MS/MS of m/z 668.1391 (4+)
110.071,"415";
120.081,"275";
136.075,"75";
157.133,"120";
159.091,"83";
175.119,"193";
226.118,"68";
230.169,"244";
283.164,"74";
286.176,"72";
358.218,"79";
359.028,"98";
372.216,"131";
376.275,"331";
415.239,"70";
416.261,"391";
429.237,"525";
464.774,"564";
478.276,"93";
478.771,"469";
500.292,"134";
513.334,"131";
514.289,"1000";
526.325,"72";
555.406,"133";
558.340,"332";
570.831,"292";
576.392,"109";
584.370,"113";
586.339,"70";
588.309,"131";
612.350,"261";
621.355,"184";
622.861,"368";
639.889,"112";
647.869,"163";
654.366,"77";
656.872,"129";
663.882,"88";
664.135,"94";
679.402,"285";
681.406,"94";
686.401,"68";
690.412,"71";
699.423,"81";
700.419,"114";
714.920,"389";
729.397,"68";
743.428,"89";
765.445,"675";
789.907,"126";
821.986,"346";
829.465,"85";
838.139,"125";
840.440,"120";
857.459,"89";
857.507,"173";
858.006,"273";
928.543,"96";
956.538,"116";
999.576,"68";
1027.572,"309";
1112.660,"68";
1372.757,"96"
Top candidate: [TMT6plex]-REVENVAITALEGLK[TMT6plex]GDLAGR (firm)
Theoretical neutral mass: 2668.5278 Da | Share of listed intensity explained: 70% | Cleavages seen: 12 of 20 | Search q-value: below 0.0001 | Organism: Mus musculus
Fragment assignments: 514.289 [b7++], 765.445 [y13++], 464.774 [y7-NH3++], 429.237 [b5++], 478.771 [b6++], 416.261 [y4], 714.920 [y12++], 622.861 [y10++], 821.986 [y14++], 558.340 [y9++], 1027.572 [b7], 570.831 [b8++], 679.402 [y11++], 858.006 [y15++ iso1], 612.350 [b9-H2O++], 230.169 [whole tag], 175.119 [y1], 621.355 [b9++], 857.507 [y15++], 647.869 [b10-H2O++], 372.216 [b4++], 588.309 [y6], 656.872 [b10++], 840.440 [b5-NH3], 956.538 [b6], 928.543 [y7-NH3], 664.135 [precursor-NH3++++ iso1], 743.428 [b4], 857.459 [b5], 663.882 [precursor-NH3++++], 286.176 [AIT internal], 999.576 [a7]

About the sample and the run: Organism(s): Mus musculus. Experimental condition: strain: C57BL/6N; sex: male and female mixed in TMT set. Cleavage enzyme: trypsin. Peptides were fragmented with HCD and the spectra were recorded on Orbitrap Exploris 240.